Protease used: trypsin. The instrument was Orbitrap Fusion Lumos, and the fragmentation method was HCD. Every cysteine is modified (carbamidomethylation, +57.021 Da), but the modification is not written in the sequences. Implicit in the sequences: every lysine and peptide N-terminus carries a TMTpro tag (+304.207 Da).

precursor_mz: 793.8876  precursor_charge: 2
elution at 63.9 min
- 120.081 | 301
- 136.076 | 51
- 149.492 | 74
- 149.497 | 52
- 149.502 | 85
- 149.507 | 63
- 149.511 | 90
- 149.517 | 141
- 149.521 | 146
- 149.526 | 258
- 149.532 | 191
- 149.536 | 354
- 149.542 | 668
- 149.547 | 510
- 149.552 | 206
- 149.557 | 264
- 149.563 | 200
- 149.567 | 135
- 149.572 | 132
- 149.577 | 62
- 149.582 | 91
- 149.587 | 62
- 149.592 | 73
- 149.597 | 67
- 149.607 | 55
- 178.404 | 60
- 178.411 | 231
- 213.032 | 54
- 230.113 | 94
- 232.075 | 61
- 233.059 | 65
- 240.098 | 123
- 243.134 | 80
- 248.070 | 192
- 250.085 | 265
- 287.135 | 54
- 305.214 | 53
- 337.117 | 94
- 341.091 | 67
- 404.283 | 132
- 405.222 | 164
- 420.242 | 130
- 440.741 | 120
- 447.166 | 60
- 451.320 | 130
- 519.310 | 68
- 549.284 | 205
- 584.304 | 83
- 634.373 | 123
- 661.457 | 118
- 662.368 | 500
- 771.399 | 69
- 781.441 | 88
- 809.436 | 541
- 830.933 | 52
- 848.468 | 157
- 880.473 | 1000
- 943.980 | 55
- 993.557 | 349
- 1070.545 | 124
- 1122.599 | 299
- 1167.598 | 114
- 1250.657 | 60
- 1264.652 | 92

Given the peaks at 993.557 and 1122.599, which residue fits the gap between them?
The gap amounts to 129.042; the matching residue is glutamate (E) at residue mass 129.043.

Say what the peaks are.
y2 +CA = 250.085 | y3 +S = 337.117 | b1 +D = 420.242 | b2 +E = 549.284 | b3 +L = 662.368 | b4 +F = 809.436 | b5 +A = 880.473 | b6 +L = 993.557 | b7 +E = 1122.599 | b8 +Q = 1250.657 | y2-18 = 232.075 | y4-18 = 447.166 | a3 = 634.373 | a4 = 781.441 | imm F = 120.081 | tag ion = 305.214

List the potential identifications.
DELFALEQSCA (99%)